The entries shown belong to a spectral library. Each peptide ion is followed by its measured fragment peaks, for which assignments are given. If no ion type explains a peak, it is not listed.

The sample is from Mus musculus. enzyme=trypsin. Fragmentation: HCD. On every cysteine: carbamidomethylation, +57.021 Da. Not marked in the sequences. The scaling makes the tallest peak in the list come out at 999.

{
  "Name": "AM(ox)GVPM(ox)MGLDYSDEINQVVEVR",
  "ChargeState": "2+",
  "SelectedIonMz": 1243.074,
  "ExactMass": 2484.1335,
  "peakList": [[155.081, 54, "b2-CH4SO"], [175.118, 377, "y1"], [212.102, 75, "b3-CH4SO"], [219.079, 696, "b2"], [245.094, 512, "internal-PM(ox)"], [274.186, 375, "y2"], [276.100, 926, "b3"], [304.131, 66, "internal-M(ox)GV"], [347.173, 999, "a4"], [375.168, 359, "b4"], [376.134, 290, "internal-PM(ox)M"], [403.228, 445, "y3"], [433.154, 158, "internal-PM(ox)MG"], [502.296, 451, "y4"], [546.239, 164, "internal-PM(ox)MGL"], [601.364, 220, "y5"], [619.255, 57, "b6"], [661.265, 383, "internal-PM(ox)MGLD"], [686.297, 58, "b7-CH4SO"], [729.422, 173, "y6"], [750.295, 65, "b7"], [843.464, 477, "y7"], [956.548, 215, "y8"], [1023.989, 496, "y18-CH4SO++"], [1046.981, 66, "y18-H2O++"], [1047.482, 125, "y18-NH3++"], [1055.987, 867, "y18++"], [1085.590, 381, "y9"], [1200.615, 267, "y10"], [1287.648, 596, "y11"], [1450.710, 683, "y12"], [1565.737, 614, "y13"], [1678.821, 171, "y14"], [1735.842, 481, "y15"], [1866.882, 196, "y16"], [2046.973, 330, "y18-CH4SO"], [2110.971, 227, "y18"], [2111.974, 322, "y18 isotope"]]
}
Match confidence: 0.98

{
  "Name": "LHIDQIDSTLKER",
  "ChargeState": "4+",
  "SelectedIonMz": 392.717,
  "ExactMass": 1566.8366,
  "peakList": [[101.071, 86, "immonium Q"], [102.055, 65, "immonium E"], [110.071, 362, "immonium H"], [158.092, 59, "y1-NH3"], [161.092, 57, "internal-ST-CO"], [175.072, 220, "internal-DS-CO"], [175.119, 295, "y1"], [187.144, 68, "internal-TL-CO"], [189.087, 77, "internal-ST"], [197.129, 153, "internal-TL-H2O"], [203.067, 80, "internal-DS"], [215.139, 99, "internal-TL"], [223.155, 165, "a2"], [229.119, 68, "internal-ID"], [240.134, 61, "b4++"], [251.151, 772, "b2"], [273.174, 56, "y4++"], [304.162, 216, "y2"], [314.693, 57, "y5-H2O++"], [323.698, 200, "y5++"], [364.234, 210, "b3"], [366.178, 66, "internal-HID"], [367.214, 374, "y6++"], [415.722, 127, "y7-H2O++"], [424.728, 999, "y7++"], [432.257, 500, "y3"], [479.262, 204, "b4"], [481.268, 100, "y8++"], [494.237, 53, "internal-HIDQ"], [536.787, 71, "y9-NH3++"], [545.341, 428, "y4"], [579.325, 54, "a5"], [589.310, 107, "b5-H2O"], [607.320, 252, "b5"], [646.389, 290, "y5"], [733.421, 131, "y6"], [848.452, 109, "y7"]]
}
Match confidence: 0.99

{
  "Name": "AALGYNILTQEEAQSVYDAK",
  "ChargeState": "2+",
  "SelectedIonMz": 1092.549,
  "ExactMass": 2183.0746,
  "peakList": [[129.102, 306, "y1-H2O"], [136.076, 244, "immonium Y"], [147.113, 296, "y1"], [200.139, 167, "y2-H2O"], [218.150, 418, "y2"], [313.187, 262, "b4"], [333.177, 227, "y3"], [335.135, 316, "internal-GYN"], [448.219, 410, "internal-LGYN"], [496.240, 672, "y4"], [573.265, 405, "b6-NH3"], [590.293, 376, "b6"], [595.310, 167, "y5"], [675.383, 150, "a7"], [682.341, 429, "y6"], [686.352, 202, "b7-NH3"], [703.377, 414, "b7"], [799.437, 137, "b8-NH3"], [810.399, 158, "y7"], [881.437, 454, "y8"], [1010.479, 367, "y9"], [1139.523, 312, "y10"], [1250.561, 217, "y11-NH3"], [1267.582, 269, "y11"], [1368.629, 999, "y12"], [1481.711, 835, "y13"], [1594.802, 249, "y14"], [1708.842, 174, "y15"]]
}
Match confidence: 0.99